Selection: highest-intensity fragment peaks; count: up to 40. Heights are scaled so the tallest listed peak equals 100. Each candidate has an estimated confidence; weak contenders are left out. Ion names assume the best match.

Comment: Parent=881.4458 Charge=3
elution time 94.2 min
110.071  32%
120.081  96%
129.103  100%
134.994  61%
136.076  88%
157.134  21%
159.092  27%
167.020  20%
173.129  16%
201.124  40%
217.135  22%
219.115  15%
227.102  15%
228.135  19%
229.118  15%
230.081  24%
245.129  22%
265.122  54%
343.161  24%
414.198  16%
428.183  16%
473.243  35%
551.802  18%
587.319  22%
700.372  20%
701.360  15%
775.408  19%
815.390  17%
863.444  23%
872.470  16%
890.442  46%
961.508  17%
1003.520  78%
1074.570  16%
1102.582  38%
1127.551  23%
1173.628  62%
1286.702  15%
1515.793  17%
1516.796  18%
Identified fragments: Imm-F (120.081), Imm-Y (136.076), y2-CH4SO (201.124), PF-CO internal (217.135), AF internal (219.115), IN internal (228.135), DI internal (229.118), PF internal (245.129), y2 (265.122), IND internal (343.161), AIND internal (414.198), y3 (428.183), DPFI internal (473.243), b11^2 (551.802), b12^2 (587.319), PFIDLN internal (700.372), b8 (775.408), b9 (890.442), b10 (1003.520), b11 (1102.582), y9 (1127.551), b12 (1173.628), b13 (1286.702), b15 (1515.793), b15 isotope (1516.796)
Suggested sequence: AAFNSGKVDIVAINDPFIDLNYM(ox)V
Probability: 0.90
Molecular formula: C120H184N28O37S | Precursor error: +2.2 ppm | Matched intensity: 67% | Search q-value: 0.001 | From protein: Glyceraldehyde-3-phosphate dehydrogenase (GAPDH, P04406) | Position in protein: 21-44 | Measured neutral mass: 2641.316 Da | Residues whose order the peaks leave open: A1-V8, N14-D15, P16-N21, M23-V24

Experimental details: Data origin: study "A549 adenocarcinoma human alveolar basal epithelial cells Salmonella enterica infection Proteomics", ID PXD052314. Species listed for the study: Escherichia coli and Homo sapiens. Sample details: strain: A549; material: cells. Sample preparation did not include digestion with a protease. MS instrument: Orbitrap Exploris 480 | fragmentation: HCD.